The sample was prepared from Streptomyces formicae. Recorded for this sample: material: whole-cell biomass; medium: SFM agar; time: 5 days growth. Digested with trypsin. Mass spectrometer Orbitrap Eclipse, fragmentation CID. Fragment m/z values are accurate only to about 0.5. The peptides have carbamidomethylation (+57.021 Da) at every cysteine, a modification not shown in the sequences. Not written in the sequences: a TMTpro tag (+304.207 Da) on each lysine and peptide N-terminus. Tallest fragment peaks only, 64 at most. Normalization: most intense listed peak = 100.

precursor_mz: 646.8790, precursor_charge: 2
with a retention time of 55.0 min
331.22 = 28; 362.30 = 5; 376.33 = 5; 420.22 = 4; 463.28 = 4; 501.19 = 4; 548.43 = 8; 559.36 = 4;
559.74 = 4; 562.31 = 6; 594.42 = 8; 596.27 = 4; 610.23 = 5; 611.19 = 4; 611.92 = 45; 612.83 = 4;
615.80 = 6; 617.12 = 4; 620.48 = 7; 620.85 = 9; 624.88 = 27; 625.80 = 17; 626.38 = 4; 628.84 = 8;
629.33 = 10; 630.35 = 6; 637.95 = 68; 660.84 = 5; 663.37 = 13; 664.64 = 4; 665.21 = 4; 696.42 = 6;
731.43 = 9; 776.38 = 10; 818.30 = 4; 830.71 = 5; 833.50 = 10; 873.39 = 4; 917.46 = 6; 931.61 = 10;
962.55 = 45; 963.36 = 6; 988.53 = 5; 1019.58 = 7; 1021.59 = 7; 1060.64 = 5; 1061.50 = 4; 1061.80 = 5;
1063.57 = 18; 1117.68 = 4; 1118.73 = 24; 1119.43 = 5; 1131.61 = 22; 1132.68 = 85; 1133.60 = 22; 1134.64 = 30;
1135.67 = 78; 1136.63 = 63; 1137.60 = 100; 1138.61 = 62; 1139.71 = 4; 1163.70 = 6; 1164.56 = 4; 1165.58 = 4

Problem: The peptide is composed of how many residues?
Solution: It contains 10 residues.

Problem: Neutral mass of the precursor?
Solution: 1291.743 Da, found by subtracting 1.00728 from the m/z and multiplying the difference by 2.

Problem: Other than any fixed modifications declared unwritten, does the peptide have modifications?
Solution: No, nothing to report.

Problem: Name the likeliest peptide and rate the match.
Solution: GTVTLGEGVR
Assignment confidence: confident

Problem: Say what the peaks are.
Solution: y3 at 331.22; b1 at 362.30; b2 at 463.28; b3 at 562.31; parent-H2O 2+ at 637.95; b4 at 663.37; y7 at 731.43; b5 at 776.38; b6 at 833.50; y9 at 931.61; b7 at 962.55; b7 iso1 at 963.36; b8 at 1019.58; b9 at 1118.73

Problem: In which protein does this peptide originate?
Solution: ATPase component of ABC transporter (KY5_0005c, A0A291QNM4), residues 436 to 445.